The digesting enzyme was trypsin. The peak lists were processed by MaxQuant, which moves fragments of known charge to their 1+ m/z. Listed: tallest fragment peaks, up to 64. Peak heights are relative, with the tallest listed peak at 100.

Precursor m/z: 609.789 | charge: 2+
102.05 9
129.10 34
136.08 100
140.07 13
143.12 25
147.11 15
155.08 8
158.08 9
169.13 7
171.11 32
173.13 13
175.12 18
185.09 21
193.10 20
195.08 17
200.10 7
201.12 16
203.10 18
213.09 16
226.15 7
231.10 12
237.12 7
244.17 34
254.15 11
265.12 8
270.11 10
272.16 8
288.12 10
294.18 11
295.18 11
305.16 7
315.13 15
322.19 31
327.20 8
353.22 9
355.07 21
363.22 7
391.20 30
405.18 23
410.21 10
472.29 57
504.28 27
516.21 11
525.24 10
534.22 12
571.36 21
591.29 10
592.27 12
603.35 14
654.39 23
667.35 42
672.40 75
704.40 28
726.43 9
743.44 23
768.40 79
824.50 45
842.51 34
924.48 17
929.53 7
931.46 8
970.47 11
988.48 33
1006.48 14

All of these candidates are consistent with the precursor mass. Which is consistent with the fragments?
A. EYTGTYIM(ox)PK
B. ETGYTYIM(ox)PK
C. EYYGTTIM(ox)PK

B.

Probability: 0.99
Fragment assignments: 136.08 imm(Y) | 768.40 y6 | 667.35 y5 | 129.10 y1-18 | 244.17 y2 | 988.48 y8 | 391.20 y3 | 704.40 y6-64 | 504.28 y4 | 203.10 a2 | 924.48 y8-64 | 213.09 b2-18 | 147.11 y1 | 603.35 y5-64 | 534.22 b5-18 | 231.10 b2 | 970.47 y8-18 | 270.11 b3-18 | 288.12 b3 | 525.24 int(TYIM(ox)) | 102.05 a1 | 931.46 y7 | 327.20 y3-64 | 226.15 y2-18